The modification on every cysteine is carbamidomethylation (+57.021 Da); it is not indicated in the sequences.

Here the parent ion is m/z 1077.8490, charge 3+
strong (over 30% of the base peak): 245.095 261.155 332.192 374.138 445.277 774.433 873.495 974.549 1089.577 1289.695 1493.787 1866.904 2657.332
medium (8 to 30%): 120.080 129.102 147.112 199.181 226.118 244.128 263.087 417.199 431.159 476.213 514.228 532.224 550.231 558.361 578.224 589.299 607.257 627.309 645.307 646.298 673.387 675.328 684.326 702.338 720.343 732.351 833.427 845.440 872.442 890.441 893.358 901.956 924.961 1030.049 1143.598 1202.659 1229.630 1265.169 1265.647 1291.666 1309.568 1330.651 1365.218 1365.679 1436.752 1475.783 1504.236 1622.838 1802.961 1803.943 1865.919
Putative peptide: MMTTAALLGIDSCPM(ox)EGFSLDTVTDILANK
Confidence: high
Mods: oxidation on M15
Formula: C137H227N33O48S4
Calculated monoisotopic mass: 3230.5219 Da
Mass error: +1.0 ppm
Cleavages seen: 21 of 29
Neutral mass: 3230.525 Da
Stretches of unproven order: T3-A6, I10-C13, P14-M15
What each peak is:
120.080,imm F
129.102,y1-H2O
147.112,y1
244.128,y2-NH3
245.095,int(PM(ox))
261.155,y2
263.087,b2
332.192,y3
374.138,int(PM(ox)E)
417.199,int(SLDT)
431.159,int(PM(ox)EG)
445.277,y4
558.361,y5
578.224,int(PM(ox)EGF)
607.257,b6
673.387,y6
702.338,b7-H2O
720.343,b7
774.433,y7
833.427,b8
872.442,b9-H2O
873.495,y8
890.441,b9
924.961,y17-H2O^2
974.549,y9
1089.577,y10
1202.659,y11
1289.695,y12
1436.752,y13
1475.783,y14-H2O
1493.787,y14
1622.838,y15
1866.904,y17

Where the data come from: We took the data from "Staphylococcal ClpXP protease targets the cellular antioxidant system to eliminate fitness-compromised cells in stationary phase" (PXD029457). Material from Staphylococcus aureus was analysed. The peptides result from digestion with trypsin. The instrument used was Orbitrap Fusion Lumos.